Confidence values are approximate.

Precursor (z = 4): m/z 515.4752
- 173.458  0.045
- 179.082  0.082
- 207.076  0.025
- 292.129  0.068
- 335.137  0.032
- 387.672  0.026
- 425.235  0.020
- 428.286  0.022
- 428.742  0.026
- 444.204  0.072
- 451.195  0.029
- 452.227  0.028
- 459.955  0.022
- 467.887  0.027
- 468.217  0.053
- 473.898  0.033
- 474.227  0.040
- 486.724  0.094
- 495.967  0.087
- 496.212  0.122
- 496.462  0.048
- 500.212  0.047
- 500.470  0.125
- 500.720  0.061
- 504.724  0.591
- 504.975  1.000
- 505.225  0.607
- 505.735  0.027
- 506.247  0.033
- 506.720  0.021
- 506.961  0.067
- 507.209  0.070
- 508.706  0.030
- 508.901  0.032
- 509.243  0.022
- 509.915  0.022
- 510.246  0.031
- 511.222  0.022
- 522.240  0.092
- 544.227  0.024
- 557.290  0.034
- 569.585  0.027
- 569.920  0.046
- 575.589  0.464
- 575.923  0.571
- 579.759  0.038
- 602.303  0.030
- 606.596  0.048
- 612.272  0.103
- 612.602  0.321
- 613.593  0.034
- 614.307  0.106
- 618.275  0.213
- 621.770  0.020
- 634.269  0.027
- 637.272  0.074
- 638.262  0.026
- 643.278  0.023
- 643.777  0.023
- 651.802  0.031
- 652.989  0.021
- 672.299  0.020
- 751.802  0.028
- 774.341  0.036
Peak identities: 444.204 y3 +C(+57.02)HK, 557.290 y4 +I, 614.307 y5 +G, 774.341 y6 +C(+57.02), 387.672 y6++, 486.724 y8++ +PT, 522.240 y9++ +A, 579.759 y10++ +D, 637.272 y11++ +D, 467.887 y12+++ +K, 575.589 y15+++ +GEH, 618.275 y16+++ +Q, 207.076 b1 +(+43.01)-Y, 335.137 b2 +Q, 451.195 b7++, 508.706 b8++ +D, 544.227 b9++ +A, 643.278 b11++ +PT, 751.802 b13++ +C(+57.02)G, 638.262 b16+++ +IC(+57.02)H, 634.269 b11-H2O++, 179.082 a1, 511.222 p-NH3++++, 452.227 internal GEHK, 575.923 y15+++ 13C, 643.777 b11++ 13C
Sequence: (+43.01)-YQGEHKDDAPTC(+57.02)GIC(+57.02)HK (likely)
Measured neutral mass: 2057.872 Da

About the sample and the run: The sample was obtained from Mus musculus. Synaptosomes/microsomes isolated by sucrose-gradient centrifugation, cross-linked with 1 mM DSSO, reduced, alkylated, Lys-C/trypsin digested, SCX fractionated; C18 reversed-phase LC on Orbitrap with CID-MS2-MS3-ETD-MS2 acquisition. Sample conditions: run type: fraction series; strain: C57BL/6; material: cerebellum; extract: synaptosome fraction; treatment: DSSO cross-linking; fraction: SCX fraction 18. The proteins had been digested by trypsin. The mass spectrometer used was LTQ Orbitrap Elite, with CID as the fragmentation method.